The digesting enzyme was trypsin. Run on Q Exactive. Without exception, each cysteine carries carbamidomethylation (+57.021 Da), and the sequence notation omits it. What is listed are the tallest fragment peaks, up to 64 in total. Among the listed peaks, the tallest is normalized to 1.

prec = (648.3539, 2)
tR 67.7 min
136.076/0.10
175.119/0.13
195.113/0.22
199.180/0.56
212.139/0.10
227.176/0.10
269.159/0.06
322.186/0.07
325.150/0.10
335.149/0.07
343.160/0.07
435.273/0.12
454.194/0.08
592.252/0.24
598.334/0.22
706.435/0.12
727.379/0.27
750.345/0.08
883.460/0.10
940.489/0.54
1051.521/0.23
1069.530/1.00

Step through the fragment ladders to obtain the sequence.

With a charge of 2+, the precursor at m/z 648.3539 amounts to 1294.693 Da as a neutral molecule.

y series, reading in from the C-terminus, initial value water plus a proton (19.018):
y1 175.119: +156.101 = R
y2 322.186: +147.067 = F
y3 435.273: +113.087 = L/I
y4 598.334: +163.061 = Y
y5 727.379: +129.045 = E
y ion 883.460: +156.081 = a gap that may be G + V (this step gives no order)
y ion 940.489: +57.029 = G
y ion 1069.530: +129.041 = E
End of the y ladder to MH+: 226.17 = maybe L/I + L/I

That gives <226.17>EG<156.081>EYLFR; these steps do not settle the rest. L stands for leucine or isoleucine, which have the same mass.

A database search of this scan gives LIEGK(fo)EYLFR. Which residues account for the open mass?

- LI: calculated 226.168, observed 226.17
- K(fo): calculated 156.090, observed 156.081
Calculated mass 1294.692 Da; observed 1294.693 Da.

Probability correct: 0.90
Marked peaks:
imm(Y): 136.08
y1: 175.12
a2: 199.18
b2: 227.18
y2: 322.19
internal-EGK(fo)-H2O: 325.15
internal-EGK(fo): 343.16
y3: 435.27
y4: 598.33
y5: 727.38
y6: 883.46
y7: 940.49
y8-H2O: 1051.52
y8: 1069.53